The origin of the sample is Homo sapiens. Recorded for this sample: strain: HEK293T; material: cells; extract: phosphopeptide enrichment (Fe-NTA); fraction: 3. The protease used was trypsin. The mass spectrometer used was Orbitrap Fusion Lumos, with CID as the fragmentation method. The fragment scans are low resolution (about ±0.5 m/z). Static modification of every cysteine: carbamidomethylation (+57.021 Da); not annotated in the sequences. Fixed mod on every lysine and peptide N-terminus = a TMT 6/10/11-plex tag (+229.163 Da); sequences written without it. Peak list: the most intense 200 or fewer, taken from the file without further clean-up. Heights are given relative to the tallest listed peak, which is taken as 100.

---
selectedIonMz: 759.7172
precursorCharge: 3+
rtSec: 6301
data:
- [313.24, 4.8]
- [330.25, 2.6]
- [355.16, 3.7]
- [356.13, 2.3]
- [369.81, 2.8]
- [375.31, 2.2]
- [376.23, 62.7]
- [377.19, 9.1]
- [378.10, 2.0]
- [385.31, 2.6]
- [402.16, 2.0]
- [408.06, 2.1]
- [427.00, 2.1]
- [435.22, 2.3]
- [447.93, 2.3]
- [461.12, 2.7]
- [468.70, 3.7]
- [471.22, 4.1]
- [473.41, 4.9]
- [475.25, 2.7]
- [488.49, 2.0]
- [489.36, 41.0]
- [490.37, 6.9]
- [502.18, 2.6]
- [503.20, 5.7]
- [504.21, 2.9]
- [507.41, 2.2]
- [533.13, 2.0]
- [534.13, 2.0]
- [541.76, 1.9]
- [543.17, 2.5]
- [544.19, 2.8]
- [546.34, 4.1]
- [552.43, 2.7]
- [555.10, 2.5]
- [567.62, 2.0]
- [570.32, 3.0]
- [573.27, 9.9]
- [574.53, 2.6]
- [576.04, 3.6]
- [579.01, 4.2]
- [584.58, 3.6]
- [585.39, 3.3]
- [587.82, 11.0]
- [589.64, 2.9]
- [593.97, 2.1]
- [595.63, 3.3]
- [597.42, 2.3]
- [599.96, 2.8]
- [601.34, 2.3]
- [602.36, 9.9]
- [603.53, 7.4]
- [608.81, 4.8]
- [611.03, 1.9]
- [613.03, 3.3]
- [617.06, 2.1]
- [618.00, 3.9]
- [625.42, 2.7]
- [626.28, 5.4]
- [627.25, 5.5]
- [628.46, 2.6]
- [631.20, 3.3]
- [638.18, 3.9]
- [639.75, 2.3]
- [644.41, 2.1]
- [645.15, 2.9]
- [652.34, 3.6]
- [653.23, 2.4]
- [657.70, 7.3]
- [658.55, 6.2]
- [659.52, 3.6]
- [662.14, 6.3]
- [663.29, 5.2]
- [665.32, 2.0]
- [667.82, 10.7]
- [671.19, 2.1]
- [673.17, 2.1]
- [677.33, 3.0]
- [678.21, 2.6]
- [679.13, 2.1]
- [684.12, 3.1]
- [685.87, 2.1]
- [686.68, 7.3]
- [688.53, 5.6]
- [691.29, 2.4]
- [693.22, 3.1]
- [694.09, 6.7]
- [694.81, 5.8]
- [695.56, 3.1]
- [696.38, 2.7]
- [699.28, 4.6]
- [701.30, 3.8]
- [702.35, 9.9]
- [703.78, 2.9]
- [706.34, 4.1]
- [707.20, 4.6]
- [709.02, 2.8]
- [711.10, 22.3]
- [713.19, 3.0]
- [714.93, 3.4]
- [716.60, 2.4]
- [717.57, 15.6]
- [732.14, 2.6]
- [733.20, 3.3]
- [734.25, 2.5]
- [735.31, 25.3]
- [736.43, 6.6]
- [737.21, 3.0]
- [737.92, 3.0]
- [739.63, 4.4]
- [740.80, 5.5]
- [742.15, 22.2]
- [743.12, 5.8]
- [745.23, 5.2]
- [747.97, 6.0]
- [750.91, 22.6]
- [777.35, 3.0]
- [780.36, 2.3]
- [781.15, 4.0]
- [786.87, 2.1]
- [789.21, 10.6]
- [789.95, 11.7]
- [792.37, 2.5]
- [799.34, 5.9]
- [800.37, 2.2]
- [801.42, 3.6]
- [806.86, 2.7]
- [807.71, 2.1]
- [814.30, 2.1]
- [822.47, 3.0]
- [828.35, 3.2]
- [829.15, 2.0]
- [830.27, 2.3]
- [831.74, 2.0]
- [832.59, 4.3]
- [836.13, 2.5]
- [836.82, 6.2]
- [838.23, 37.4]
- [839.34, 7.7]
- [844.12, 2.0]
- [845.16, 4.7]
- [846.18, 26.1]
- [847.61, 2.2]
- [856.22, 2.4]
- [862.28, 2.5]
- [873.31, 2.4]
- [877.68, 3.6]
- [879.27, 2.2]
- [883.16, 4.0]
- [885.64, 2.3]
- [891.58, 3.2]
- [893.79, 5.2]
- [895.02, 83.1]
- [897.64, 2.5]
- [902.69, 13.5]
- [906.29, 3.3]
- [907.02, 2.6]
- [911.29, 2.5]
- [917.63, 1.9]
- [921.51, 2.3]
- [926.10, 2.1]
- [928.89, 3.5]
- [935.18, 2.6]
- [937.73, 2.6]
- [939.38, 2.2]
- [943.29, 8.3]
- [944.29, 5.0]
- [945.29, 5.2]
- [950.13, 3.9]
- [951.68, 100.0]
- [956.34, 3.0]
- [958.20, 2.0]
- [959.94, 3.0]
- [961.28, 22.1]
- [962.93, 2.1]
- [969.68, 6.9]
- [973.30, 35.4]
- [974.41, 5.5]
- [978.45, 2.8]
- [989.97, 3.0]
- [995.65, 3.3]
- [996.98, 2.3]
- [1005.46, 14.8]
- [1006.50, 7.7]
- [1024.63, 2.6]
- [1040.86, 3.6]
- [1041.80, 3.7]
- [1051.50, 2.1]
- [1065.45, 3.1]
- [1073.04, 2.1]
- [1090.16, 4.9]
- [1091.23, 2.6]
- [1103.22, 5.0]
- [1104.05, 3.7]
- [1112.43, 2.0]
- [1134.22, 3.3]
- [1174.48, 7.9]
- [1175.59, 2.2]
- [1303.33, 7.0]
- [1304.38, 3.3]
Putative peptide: DVT(ph)VLS(ph)VAEEQDLLK
Certainty: near certain
Modifications: phosphorylation on T3 and phosphorylation on S6 | Theoretical neutral mass: 2276.1360 Da | Precursor error: -2.7 ppm | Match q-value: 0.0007 | Species: Homo sapiens | Measured neutral mass: 2276.130 Da
Annotated peaks:
mz,ion
376.23,y1
489.36,y2
602.36,y3
717.57,y4
838.23,b12++
895.02,b13++
951.68,b14++
626.28,b4-H3PO4
1005.46,b7-H3PO4
667.82,b10-H3PO4++
789.21,b12-H3PO4++
846.18,b13-H3PO4++
902.69,b14-H3PO4++
587.82,y8++ or b8++
377.19,y1 M+1
490.37,y2 M+1
1006.50,b7-H3PO4 M+1